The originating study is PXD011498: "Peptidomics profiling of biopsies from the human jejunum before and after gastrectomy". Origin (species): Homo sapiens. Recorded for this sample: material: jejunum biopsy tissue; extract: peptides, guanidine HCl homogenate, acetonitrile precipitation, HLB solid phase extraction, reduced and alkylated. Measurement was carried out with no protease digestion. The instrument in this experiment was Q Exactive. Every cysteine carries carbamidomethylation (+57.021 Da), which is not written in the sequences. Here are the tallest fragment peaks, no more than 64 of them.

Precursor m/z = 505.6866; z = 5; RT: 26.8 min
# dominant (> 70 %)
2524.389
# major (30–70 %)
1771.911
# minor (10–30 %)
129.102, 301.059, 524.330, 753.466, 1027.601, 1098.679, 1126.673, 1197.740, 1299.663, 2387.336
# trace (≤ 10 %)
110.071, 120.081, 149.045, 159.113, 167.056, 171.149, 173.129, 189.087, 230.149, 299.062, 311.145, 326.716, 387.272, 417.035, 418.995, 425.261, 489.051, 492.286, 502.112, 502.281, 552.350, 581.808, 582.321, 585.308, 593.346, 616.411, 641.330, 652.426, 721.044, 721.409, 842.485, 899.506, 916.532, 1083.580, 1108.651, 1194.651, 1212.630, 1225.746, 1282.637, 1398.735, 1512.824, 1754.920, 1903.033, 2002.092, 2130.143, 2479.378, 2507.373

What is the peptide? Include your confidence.
TTRRIVDGKVVSETNDTKVLRH
Probability correct: 99%
Lower-ranked matches: none close

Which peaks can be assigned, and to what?
y(3) at 425.261, y(4) at 524.330, y(5) at 652.426, y(5)(2+) at 326.716, y(6) at 753.466, y(9) at 1083.580, y(10) at 1212.630, y(11) at 1299.663, y(12) at 1398.735, b(7) at 842.485, b(8) at 899.506, b(9) at 1027.601, b(10) at 1126.673, b(11) at 1225.746, b(13)(2+) at 721.409, y(11)-17 at 1282.637, y(11)-18(2+) at 641.330, b(10)-18 at 1108.651, a(10) at 1098.679, a(11) at 1197.740, precursor-17(5+) at 502.281, precursor at 2524.389, internal-TK at 230.149, immonium H at 110.071

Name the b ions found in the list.
b7, b8, b9, b10, b11 and b13.

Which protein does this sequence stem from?
Keratin, type I cytoskeletal 18 (KRT18, P05783), residues 409 to 430.

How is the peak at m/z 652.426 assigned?
m/z 652.426 is labelled y(5), which refers to the last 5 residues (KVLRH), charge 1+.